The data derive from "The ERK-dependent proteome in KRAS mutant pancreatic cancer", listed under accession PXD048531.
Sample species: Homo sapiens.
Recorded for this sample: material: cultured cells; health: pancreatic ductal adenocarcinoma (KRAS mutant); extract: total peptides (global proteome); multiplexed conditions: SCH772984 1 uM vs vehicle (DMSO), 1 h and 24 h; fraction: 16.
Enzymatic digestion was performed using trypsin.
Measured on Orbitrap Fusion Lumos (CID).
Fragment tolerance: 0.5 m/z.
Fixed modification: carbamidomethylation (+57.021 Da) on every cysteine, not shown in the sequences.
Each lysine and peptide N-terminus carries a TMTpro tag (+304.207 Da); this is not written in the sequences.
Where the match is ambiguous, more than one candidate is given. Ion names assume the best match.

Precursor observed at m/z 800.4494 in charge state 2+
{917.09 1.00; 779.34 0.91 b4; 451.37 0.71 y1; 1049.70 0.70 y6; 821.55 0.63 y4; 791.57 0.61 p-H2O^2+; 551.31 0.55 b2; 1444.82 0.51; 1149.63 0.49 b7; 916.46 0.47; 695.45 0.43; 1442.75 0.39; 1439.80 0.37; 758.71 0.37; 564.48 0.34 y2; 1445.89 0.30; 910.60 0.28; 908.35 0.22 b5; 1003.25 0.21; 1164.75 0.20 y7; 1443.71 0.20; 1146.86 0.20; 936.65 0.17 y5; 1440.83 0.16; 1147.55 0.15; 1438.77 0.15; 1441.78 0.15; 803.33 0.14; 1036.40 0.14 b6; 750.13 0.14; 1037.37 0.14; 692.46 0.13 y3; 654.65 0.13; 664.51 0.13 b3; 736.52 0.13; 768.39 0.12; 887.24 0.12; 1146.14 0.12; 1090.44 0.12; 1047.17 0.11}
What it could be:
* MDLDEQLK | secure
Calculated monoisotopic mass: 1598.8835 Da | Precursor mass error: +0.5 ppm | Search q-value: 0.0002 | From protein: Transcription elongation factor SPT5 (SUPT5H, O00267) | Protein positions: 1067-1074 | Measured neutral mass: 1598.884 Da | Order not fixed by the main ion series: none